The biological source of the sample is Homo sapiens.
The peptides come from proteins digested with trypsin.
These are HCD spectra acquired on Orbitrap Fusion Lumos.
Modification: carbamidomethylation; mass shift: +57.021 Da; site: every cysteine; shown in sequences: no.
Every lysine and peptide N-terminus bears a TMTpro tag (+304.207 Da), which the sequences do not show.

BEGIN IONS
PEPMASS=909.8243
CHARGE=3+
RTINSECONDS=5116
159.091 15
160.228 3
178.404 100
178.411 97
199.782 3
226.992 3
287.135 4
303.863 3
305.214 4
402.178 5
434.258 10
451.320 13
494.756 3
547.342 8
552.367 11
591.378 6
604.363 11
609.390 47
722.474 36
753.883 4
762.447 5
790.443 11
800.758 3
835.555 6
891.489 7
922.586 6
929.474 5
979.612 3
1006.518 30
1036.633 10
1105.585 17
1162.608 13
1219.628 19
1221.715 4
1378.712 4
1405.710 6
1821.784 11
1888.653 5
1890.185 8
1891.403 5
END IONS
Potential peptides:
  EIGWTDVGGWTGQGGSILGTK: 99%
PTMs: only the fixed ones
Elemental formula: C110[13C]14H193N27[15N]4O37
Cleavages seen: 19 of 20
Precursor neutral mass: 2726.451 Da
Stretches of unproven order: G12-Q13
Peaks accounted for: y1 = 451.320 | y2 = 552.367 | y3 = 609.390 | y4 = 722.474 | y5 = 835.555 | y6 = 922.586 | y7 = 979.612 | y8 = 1036.633 | y10 = 1221.715 | b1 = 434.258 | b2 = 547.342 | b3 = 604.363 | b4 = 790.443 | b5 = 891.489 | b6 = 1006.518 | b7 = 1105.585 | b8 = 1162.608 | b9 = 1219.628 | b10 = 1405.710 | y3-18 = 591.378 | a4 = 762.447 | int(TGQ) = 287.135 | int(GGWT) = 402.178 | imm W = 159.091 | cleaved tag = 305.214